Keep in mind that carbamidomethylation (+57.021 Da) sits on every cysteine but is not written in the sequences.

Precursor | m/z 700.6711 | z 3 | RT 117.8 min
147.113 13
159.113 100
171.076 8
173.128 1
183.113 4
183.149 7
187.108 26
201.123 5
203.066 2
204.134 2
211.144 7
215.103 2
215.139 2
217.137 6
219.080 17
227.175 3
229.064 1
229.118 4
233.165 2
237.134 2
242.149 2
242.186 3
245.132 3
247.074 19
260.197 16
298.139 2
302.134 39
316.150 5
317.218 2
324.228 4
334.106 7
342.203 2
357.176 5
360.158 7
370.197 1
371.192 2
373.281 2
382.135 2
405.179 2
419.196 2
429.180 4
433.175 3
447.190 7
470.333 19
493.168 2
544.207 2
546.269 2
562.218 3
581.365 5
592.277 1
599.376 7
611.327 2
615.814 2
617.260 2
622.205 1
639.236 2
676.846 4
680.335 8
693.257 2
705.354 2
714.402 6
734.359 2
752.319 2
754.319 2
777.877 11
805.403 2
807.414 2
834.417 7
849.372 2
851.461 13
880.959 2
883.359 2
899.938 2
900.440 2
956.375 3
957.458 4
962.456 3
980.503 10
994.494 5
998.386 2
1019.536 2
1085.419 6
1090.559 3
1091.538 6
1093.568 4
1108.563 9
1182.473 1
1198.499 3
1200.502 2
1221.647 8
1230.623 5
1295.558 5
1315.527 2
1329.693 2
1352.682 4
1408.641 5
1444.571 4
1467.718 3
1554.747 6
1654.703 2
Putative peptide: SVDMLSDMLQEHDEPILK 99%
Modified residues: none
Share of listed intensity explained: 77%
Bonds covered: 16 of 17
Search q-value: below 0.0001
Protein's organism: Dicentrarchus labrax
Observed mass: 2098.991 Da
Identified fragments:
147.11 y1
159.11 a2
173.13 internal-LS-CO
183.11 internal-LS-H2O
183.15 internal-PI-CO
187.11 b2
201.12 internal-LS
203.07 internal-SD
211.14 internal-PI
215.10 internal-VD
217.14 internal-ML-CO
219.08 internal-DM-CO
227.18 internal-IL
242.15 internal-LQ
242.19 y2-H2O
245.13 internal-ML
247.07 internal-DM
260.20 y2
298.14 internal-LSD-H2O
302.13 b3
316.15 internal-LSD
324.23 internal-PIL
334.11 internal-SDM
360.16 internal-DML
371.19 internal-LQE
373.28 y3
382.14 internal-EHD
405.18 a4
433.18 b4
447.19 internal-DMLS
470.33 y4
581.37 y5-H2O
599.38 y5
611.33 y10 2+
676.85 y11 2+
714.40 y6
734.36 y12 2+
777.88 y13 2+
834.42 y14 2+
851.46 y7
899.94 y15 2+
900.44 y15 2+ iso1
957.46 y16 2+
980.50 y8
1090.56 y9-H2O
1091.54 y9-NH3
1108.56 y9
1221.65 y10
1352.68 y11
1467.72 y12
1554.75 y13

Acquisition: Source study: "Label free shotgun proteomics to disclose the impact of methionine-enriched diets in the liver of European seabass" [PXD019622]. The sample was obtained from Dicentrarchus labrax. Sample details: material: liver; time: 85 days of feeding. Protein cleavage by trypsin. Note that the instrument was Q Exactive.